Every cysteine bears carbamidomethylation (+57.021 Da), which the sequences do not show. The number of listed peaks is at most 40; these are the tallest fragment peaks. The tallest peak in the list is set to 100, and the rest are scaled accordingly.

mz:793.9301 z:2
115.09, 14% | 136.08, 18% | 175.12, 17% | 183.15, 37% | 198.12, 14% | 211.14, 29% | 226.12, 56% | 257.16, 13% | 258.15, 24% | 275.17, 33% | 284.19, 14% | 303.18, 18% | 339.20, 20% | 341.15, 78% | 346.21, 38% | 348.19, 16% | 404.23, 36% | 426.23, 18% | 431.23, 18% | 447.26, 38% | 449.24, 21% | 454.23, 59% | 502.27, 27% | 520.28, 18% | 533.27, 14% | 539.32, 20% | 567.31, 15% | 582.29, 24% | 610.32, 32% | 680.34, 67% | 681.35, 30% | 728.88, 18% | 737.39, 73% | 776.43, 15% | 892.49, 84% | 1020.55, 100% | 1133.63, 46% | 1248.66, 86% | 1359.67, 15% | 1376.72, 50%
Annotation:
y1: 175.12
y3: 303.18
y4: 404.23
y5: 533.27
y6: 680.34
y8: 892.49
y9: 1020.55
y10: 1133.63
y11: 1248.66
y12: 1376.72
y13++: 737.39
b2: 211.14
b3: 339.20
b4: 454.23
b5: 567.31
y9-NH3++: 502.27
y13-NH3++: 728.88
b7-H2O: 776.43
a2: 183.15
a4: 426.23
a5: 539.32
internal PQ-CO: 198.12
internal PQ: 226.12
internal PQD: 341.15
internal PQDLQ: 582.29
What it could be: {"LPQDLQVIFETGAR": "99%"}
Modifications: none
Chemical formula: C71H115N19O22
Calculated mass: 1585.8464 Da
Explained intensity: 75%
Backbone bonds with an ion: 11 of 13
Protein match: DUF423 domain-containing protein (MXAN_2377, Q1D9S6)
Organism: Myxococcus xanthus
Order not shown by the fragments: V7-I8, G12-A13

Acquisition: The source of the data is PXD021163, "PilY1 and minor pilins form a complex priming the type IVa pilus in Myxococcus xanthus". The biological material was derived from Myxococcus xanthus DK 1622. Experimental condition: strain: DK1622 derivative. Protease: trypsin. Analysis was carried out on Q Exactive.